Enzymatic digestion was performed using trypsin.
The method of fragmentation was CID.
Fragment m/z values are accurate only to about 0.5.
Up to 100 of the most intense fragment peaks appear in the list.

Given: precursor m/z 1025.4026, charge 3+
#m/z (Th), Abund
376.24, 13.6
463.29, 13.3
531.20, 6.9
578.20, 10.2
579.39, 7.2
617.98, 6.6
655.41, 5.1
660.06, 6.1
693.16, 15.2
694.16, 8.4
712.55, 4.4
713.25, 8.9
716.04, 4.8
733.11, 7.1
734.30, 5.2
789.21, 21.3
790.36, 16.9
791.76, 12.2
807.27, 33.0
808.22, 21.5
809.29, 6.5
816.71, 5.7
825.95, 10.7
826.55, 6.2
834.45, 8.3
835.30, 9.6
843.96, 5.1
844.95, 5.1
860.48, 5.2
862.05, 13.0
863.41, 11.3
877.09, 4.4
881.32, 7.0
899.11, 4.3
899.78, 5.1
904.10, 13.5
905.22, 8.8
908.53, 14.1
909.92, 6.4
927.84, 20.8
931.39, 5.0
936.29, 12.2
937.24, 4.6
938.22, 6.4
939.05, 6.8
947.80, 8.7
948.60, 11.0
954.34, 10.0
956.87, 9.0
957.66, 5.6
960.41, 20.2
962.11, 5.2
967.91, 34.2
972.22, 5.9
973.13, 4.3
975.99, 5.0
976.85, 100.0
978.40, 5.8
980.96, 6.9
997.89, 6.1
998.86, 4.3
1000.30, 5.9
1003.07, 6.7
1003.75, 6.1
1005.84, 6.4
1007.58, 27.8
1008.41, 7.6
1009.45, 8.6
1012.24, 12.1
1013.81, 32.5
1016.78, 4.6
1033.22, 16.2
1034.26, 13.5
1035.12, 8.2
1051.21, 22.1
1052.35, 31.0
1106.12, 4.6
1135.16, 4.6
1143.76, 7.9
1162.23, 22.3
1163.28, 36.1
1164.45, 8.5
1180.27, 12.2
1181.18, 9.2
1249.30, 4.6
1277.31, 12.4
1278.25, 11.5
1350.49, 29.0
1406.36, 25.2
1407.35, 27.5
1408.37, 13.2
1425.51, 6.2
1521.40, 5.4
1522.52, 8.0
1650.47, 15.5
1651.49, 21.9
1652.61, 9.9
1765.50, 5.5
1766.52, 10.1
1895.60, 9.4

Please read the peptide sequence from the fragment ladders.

Given a precursor m/z of 1025.4026 and a charge of 3+, the neutral mass equals 3073.186 Da.

y ladder, starting at 19.018 for water plus a proton, read from the C-terminus:
y1 376.24: +357.22 = K(+229.16)
y2 463.29: +87.05 = S
y3 578.20: +114.91 = D
y4 693.16: +114.96 = D
y5 807.27: +114.11 = N
y6 936.29: +129.02 = E
y7 1051.21: +114.92 = D
y8 1180.27: +129.06 = E
Mass difference, last y ion to MH+: 1893.92 = an unread stretch

b fragments, read from the N-terminus, starting with one proton (1.007):
b? 531.20: +530.19 = maybe D + W, after taking off the terminal +229.16; order not shown
b? 660.06: +128.86 = E
b? 789.21: +129.15 = E
b? 904.10: +114.89 = D
b? 1033.22: +129.12 = E
b? 1162.23: +129.01 = E
b? 1277.31: +115.08 = D
b? 1406.36: +129.05 = E
b? 1521.40: +115.04 = D
b? 1650.47: +129.07 = E
b? 1765.50: +115.03 = D

b 1765.50 plus y 1180.27 differs from the neutral mass plus two protons by 129.43 = E

Putting the steps together: [gap 530.19]EEDEEDEDEDEEDENDDSK[TMT6plex]. This is not a full sequence.

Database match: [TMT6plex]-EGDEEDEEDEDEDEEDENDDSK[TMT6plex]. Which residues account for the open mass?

Gap 530.19 -> [TMT6plex]-EGD (530.254)
Total: 3073.169 Da calculated, 3073.186 Da from the precursor.

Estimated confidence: 99%
Peak annotations:
1163.28	y8-NH3
807.27	y5
1407.35	y10-NH3
1406.36	b10
1162.23	b8
1051.21	y7
1651.49	y12-NH3
808.22	y5 iso1
789.21	b5
1033.22	b7
1650.47	b12
693.16	y4
376.24	y1
904.10	b6
463.29	y2
1408.37	y10-NH3 iso1
1277.31	b9
1180.27	y8
936.29	y6
1012.24	b15^2+ or y15-H2O^2+
1278.25	b9 iso1
825.95	b12^2+ or y12-H2O^2+
578.20	y3
1652.61	y12-NH3 iso1
835.30	y12^2+
1181.18	y8 iso1
956.87	y14^2+
905.22	b6 iso1
947.80	b14^2+ or y14-H2O^2+
1164.45	y8-NH3 iso1
694.16	y4 iso1
1143.76	y17^2+
531.20	b3
660.06	b4
816.71	b12-H2O^2+
1765.50	b13
1521.40	b11
937.24	y6 iso1
712.55	y10^2+
899.11	y13^2+